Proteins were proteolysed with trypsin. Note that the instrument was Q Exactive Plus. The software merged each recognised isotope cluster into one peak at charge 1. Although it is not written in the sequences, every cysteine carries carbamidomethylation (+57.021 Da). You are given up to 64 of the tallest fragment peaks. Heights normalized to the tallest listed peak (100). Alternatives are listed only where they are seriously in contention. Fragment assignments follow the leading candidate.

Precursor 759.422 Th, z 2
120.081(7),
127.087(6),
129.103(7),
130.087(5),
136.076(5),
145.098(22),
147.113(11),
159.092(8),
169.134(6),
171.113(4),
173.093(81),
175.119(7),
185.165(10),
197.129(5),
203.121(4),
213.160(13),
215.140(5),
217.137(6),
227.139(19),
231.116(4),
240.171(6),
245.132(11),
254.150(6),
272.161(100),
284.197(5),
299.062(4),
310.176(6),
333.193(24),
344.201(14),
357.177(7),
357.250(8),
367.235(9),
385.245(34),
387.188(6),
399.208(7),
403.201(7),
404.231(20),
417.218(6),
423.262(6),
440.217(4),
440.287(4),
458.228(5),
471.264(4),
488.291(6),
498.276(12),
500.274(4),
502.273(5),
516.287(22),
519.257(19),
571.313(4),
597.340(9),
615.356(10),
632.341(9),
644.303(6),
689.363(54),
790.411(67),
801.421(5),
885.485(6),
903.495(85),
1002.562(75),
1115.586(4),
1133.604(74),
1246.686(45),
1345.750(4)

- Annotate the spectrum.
  y1 +K (147.113); y2 +W (333.193); y3 +A (404.231); y4 +D (519.257); y5 +L (632.341); y6 +G (689.363); y7 +T (790.411); y8 +L (903.495); y9 +V (1002.562); y10 +M (1133.604); y11 +L (1246.686); y12 +V (1345.750); b2 +TA (173.093); b3 +V (272.161); b4 +L (385.245); b5 +M (516.287); b6 +V (615.356); y1-H2O (129.103); y1-NH3 (130.087); y8-H2O (885.485); y10-H2O (1115.586); b3-H2O (254.150); b4-H2O (367.235); b5-H2O (498.276); b6-H2O (597.340); a2 (145.098); a4 (357.250); a5 (488.291); internal-AV (171.113); internal-VL-CO (185.165); internal-LT-H2O (197.129); internal-MV-CO (203.121); internal-VL (213.160); internal-LT (215.140); internal-LM-CO (217.137); internal-MV (231.116); internal-LM (245.132); internal-AVL (284.197); internal-VLM (344.201); internal-GLDA (357.177); internal-TGLD (387.188); W immonium (159.092)

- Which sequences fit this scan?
  TAVLMVLTGLDAWK (99%)

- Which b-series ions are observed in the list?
  b2, b3, b4, b5 and b6.

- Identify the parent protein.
  N-acetylmuramic acid 6-phosphate etherase (DA103_04625, A0A2T4Y2N8), residues 254 to 267; it is shared, with other genes numbering 9.

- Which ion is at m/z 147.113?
  m/z 147.113 is due to y1, that is, the last residue (K), charge 1+.

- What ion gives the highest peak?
  It is b3 at m/z 272.161: the first 3 residues (TAV), charge 1+.